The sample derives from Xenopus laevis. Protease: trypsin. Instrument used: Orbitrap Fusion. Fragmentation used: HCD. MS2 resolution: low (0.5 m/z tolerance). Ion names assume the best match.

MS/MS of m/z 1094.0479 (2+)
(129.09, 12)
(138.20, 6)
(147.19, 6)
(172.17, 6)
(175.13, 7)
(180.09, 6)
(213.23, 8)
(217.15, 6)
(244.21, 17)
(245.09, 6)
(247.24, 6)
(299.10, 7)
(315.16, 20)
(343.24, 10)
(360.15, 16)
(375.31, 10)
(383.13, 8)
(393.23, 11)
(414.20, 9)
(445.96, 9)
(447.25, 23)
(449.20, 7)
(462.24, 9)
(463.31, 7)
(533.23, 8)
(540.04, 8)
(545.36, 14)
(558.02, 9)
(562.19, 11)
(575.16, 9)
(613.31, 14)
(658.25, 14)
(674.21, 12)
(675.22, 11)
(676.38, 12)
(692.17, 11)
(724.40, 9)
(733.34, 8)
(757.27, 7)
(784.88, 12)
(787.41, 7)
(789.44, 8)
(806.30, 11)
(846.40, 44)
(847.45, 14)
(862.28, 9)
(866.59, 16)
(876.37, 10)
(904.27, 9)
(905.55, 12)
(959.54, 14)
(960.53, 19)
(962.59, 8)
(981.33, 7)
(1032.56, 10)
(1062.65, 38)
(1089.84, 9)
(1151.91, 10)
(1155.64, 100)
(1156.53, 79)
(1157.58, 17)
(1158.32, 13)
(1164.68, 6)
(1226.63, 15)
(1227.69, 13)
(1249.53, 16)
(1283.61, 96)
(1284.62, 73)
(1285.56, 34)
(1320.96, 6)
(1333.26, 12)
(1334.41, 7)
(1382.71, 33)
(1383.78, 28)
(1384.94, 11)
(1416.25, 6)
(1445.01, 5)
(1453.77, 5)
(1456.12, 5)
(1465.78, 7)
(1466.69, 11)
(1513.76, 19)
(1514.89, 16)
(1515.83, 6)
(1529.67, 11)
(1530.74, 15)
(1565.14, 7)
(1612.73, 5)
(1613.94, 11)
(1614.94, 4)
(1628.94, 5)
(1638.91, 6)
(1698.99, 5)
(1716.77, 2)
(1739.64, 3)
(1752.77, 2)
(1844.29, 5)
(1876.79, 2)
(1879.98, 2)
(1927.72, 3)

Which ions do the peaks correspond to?
175.13 [y1], 360.15 [y4], 447.25 [y5], 562.19 [y6], 676.38 [y7], 789.44 [y8], 846.40 [y9], 959.54 [y10], 1155.64 [y12], 1226.63 [y13], 1283.61 [y14], 1382.71 [y15], 692.17 [y15 2+], 1513.76 [y16], 1612.73 [y17], 575.16 [b5], 674.21 [b6], 904.27 [b8], 1032.56 [b10], 343.24 [y4-NH3], 658.25 [y7-H2O], 787.41 [b7-H2O], 876.37 [a8], 847.45 [y9 isotope], 1156.53 [y12 isotope], 1227.69 [y13 isotope], 1284.62 [y14 isotope], 1383.78 [y15 isotope], 1514.89 [y16 isotope]

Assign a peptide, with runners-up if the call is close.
{"IM[Oxidation]DQAVMVGAPVIGLNDSGGAR": "98%"}

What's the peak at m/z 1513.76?
m/z 1513.76 = y16; the last 16 residues (MVGAPVIGLNDSGGAR), charge 1+.